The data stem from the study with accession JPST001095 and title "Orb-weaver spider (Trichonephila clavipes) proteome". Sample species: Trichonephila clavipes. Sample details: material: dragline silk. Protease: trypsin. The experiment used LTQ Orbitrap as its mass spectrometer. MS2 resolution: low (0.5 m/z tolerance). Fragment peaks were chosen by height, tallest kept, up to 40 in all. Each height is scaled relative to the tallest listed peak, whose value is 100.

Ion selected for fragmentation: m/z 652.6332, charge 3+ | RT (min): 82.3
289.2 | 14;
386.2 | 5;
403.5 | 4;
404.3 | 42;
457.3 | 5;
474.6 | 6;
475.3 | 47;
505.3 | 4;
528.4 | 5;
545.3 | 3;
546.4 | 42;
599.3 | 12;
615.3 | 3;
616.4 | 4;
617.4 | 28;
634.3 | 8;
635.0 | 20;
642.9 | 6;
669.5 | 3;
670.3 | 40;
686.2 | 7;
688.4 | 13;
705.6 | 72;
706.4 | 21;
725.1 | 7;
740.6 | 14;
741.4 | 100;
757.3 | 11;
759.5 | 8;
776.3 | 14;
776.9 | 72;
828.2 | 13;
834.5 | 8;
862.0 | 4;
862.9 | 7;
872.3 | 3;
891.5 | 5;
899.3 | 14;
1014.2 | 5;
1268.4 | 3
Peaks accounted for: y3 = 289.2, y4-H2O = 386.2, y4 = 404.3, y5-H2O = 457.3, y5 = 475.3, b6 = 505.3, b7-NH3 = 545.3, y6 = 546.4, b14(2+) or y7-H2O = 599.3, y15(2+) = 616.4, y7 = 617.4, b15(2+) = 635.0, b16(2+) = 670.3, y8 = 688.4, b17(2+) = 705.6, b18(2+) = 741.4, y9 = 759.5, b19(2+) = 776.9, b20(2+) = 834.5, b21(2+) = 862.9, b22(2+) = 891.5
Possible sequences:
1) GGYGGLGYGSDAAAAAAAADGGR: 0.90
Modified residues: none
Molecular formula: C81H122N26O31
Calculated mass: 1954.8769 Da
Bonds covered: 11 of 22
Protein: Major ampullate spidroin 3B variant 2 (MaSp3B2, A0A8X7BMF5)
Species: Trichonephila clavipes
Residues whose order the peaks leave open: G1-L6, G7-Y8, G9-A14